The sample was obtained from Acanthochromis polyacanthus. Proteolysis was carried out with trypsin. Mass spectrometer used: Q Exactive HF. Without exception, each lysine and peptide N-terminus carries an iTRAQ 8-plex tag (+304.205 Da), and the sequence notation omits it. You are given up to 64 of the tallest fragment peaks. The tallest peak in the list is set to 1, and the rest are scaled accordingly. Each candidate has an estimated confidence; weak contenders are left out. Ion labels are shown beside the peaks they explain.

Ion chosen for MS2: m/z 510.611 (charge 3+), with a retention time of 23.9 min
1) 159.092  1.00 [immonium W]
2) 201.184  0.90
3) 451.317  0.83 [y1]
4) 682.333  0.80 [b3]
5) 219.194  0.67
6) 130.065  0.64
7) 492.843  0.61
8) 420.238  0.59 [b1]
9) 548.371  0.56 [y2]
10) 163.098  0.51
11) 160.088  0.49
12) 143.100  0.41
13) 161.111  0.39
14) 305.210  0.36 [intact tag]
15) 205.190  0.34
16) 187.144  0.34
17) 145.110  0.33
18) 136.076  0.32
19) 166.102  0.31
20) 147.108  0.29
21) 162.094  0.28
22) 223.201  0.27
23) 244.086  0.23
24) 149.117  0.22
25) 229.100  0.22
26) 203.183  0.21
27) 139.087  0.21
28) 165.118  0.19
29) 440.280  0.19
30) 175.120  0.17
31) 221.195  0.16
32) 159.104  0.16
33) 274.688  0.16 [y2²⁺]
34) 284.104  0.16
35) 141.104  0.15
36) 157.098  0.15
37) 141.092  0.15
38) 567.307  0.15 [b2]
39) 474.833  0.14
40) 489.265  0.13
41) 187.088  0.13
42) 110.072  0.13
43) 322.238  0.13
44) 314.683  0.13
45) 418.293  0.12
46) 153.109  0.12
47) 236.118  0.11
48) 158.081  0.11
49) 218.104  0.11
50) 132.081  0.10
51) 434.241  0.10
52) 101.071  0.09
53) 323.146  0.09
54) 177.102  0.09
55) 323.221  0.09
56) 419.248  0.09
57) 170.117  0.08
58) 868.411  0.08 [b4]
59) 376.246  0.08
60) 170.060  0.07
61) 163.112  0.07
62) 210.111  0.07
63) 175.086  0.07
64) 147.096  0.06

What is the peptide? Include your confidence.
1) DFDWNPK	0.99

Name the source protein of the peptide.
YTH domain-containing family protein (A0A3Q1F6U8), residues 440 to 446 (other genes whose proteins hold it: 3).

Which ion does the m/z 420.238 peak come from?
The peak at m/z 420.238 is assigned to b1, which represents the first residue (D), charge 1+.

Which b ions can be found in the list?
b1, b2, b3 and b4.

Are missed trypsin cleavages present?
No missed sites.